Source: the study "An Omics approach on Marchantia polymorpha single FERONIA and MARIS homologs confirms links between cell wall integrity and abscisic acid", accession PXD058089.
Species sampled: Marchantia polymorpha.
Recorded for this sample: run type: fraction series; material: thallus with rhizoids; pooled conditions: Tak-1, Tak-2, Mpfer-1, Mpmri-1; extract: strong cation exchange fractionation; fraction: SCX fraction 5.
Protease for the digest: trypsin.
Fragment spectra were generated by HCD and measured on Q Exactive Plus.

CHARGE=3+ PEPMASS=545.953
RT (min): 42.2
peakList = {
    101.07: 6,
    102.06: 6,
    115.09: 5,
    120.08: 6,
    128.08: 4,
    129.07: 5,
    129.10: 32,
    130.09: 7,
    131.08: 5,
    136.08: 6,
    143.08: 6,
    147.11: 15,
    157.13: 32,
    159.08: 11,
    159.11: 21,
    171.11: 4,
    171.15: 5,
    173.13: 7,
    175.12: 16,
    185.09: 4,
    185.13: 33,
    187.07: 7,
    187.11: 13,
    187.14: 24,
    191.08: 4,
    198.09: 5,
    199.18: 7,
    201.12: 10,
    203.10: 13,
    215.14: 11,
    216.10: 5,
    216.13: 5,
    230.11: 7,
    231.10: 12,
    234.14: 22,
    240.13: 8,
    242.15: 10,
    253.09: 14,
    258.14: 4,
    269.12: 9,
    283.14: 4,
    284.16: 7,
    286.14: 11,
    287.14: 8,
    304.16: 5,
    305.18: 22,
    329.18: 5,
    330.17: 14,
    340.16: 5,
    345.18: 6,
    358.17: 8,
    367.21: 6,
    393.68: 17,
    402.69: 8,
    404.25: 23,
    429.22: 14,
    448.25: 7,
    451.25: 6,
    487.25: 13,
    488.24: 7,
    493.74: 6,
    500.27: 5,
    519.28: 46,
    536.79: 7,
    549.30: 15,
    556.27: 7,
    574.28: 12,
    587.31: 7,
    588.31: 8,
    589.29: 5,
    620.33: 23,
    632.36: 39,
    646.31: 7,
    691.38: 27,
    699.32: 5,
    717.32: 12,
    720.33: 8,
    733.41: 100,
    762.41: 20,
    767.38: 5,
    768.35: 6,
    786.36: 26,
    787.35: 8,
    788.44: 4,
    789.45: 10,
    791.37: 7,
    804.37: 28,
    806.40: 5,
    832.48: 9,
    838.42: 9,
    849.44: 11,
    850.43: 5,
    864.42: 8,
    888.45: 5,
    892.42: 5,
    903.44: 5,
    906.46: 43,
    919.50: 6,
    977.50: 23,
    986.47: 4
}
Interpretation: TEKETGASVTLDVASK - almost certain, 99%
Mods: none; Molecular formula: C68H118N18O28; Explained intensity: 45%; Cleavages seen: 12 of 15; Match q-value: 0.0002
Matched peaks:
ion	m/z
y1	147.11
y2	234.14
y3	305.18
y4	404.25
y5	519.28
y6	632.36
y7	733.41
y7^2+	367.21
y8	832.48
y9	919.50
b2	231.10
b4	488.24
b6	646.31
b8	804.37
b8^2+	402.69
b9	903.44
y1-H2O	129.10
y1-NH3	130.09
y2-H2O	216.13
y9-H2O^2+	451.25
b5-H2O^2+	286.14
b7-H2O	699.32
b8-H2O	786.36
b8-NH3	787.35
b8-H2O^2+	393.68
b10-H2O	986.47
b10-H2O^2+	493.74
a2	203.10
int. GAS-H2O	198.09
int. GAS	216.10
int. TGA	230.11
int. ASV-H2O	240.13
int. ASV	258.14
int. TLD	330.17
immonium E	102.06